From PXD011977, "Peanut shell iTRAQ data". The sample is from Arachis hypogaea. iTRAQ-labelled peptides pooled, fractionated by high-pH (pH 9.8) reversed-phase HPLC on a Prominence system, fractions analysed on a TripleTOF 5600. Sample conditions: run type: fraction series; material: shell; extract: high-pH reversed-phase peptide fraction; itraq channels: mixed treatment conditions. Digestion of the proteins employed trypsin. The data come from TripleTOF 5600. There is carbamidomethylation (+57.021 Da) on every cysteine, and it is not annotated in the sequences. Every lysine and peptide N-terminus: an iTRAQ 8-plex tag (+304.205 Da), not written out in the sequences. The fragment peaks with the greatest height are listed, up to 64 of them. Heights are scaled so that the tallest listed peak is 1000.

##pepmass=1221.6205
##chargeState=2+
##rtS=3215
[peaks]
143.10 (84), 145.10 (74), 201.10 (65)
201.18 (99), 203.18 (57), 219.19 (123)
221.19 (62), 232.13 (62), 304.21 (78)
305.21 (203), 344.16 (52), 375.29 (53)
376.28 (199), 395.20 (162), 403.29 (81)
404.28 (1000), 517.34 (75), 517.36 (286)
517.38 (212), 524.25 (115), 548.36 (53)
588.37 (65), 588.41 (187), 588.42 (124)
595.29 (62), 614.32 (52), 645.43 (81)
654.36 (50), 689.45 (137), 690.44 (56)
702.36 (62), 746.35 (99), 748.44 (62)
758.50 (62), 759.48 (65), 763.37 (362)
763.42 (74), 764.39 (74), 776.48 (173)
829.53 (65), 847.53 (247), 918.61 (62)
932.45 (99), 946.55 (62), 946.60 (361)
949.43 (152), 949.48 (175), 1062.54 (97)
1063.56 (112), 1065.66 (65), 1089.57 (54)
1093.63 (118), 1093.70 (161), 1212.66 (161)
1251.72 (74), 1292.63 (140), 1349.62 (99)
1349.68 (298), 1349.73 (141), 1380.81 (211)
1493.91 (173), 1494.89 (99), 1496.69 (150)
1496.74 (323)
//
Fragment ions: 395.20: y3 +YGR; 524.25: y4 +E; 595.29: y5 +A; 763.37: y7 +PA; 1062.54: y9 +IW; 1292.63: y11 +TE; 1496.74: y13 +FG; 404.28: b1 +V; 517.36: b2 +I; 588.41: b3 +A; 689.45: b4 +T; 776.48: b5 +S; 847.53: b6 +A; 946.60: b7 +V; 1251.72: b10 +FGT; 746.35: y7-NH3; 376.28: a1; 1212.66: p-H2O²⁺
Rank 1: VIATSAVFGTEIWPAAEYGR
ID confidence: 0.99
Runners-up: -
Molecular formula: C106[13C]7H172N27[15N]O32; Precursor mass error: -25.9 ppm; Bonds covered: 14 of 19; Measured neutral mass: 2441.226 Da; Residues whose order the peaks leave open: F8-G9, I12-W13, P14-A15, Y18-R20